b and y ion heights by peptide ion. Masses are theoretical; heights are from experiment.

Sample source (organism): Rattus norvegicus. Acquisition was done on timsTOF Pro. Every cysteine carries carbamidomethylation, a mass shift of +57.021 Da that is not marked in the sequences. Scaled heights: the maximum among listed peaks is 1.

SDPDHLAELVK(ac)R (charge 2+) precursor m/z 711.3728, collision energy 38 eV
345.224 0.31 = y2
444.293 0.58 = y3
552.205 0.33 = b5
557.377 0.48 = y4
665.289 0.33 = b6
686.420 0.38 = y5
736.326 0.38 = b7
757.457 1.00 = y6
865.369 0.31 = b8
870.541 0.44 = y7
978.453 0.11 = b9
1007.600 0.35 = y8
1077.521 0.46 = b10
1122.627 0.18 = y9

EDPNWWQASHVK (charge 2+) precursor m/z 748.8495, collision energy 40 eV
456.173 0.46 = b4
470.272 0.44 = y4
541.309 0.70 = y5
642.252 0.30 = b5
669.368 0.76 = y6
828.331 0.33 = b6
855.447 1.00 = y7
956.390 0.32 = b7
1027.427 0.39 = b8
1041.526 0.37 = y8
1155.569 0.47 = y9

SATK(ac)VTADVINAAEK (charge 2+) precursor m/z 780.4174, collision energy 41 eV
260.124 0.21 = b3
347.193 0.16 = y3
418.230 0.15 = y4
430.230 0.49 = b4
529.298 0.38 = b5
532.273 0.75 = y5
630.346 0.10 = b6
645.357 0.34 = y6
701.383 0.35 = b7
744.425 0.10 = y7
816.410 0.15 = b8
859.452 0.32 = y8
915.478 0.02 = b9
930.489 0.39 = y9
1028.562 0.10 = b10
1031.537 1.00 = y10
1130.605 0.31 = y11
1142.605 0.10 = b11
1213.642 0.02 = b12
1284.679 0.11 = b13
1300.711 0.07 = y12
1401.758 0.08 = y13

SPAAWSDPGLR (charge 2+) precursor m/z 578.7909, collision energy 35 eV
256.129 0.58 = b3
327.166 0.64 = b4
644.336 0.20 = y6
830.416 1.00 = y7
901.453 0.73 = y8
972.490 0.28 = y9

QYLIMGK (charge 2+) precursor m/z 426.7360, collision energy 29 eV
292.129 0.07 = b2
335.175 0.61 = y3
405.213 0.19 = b3
448.259 1.00 = y4
561.343 0.96 = y5
706.359 0.59 = b6
724.406 0.17 = y6

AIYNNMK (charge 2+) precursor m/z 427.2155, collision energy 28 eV
278.153 0.28 = y2
392.196 0.34 = y3
506.239 0.50 = y4
669.302 1.00 = y5
782.387 0.22 = y6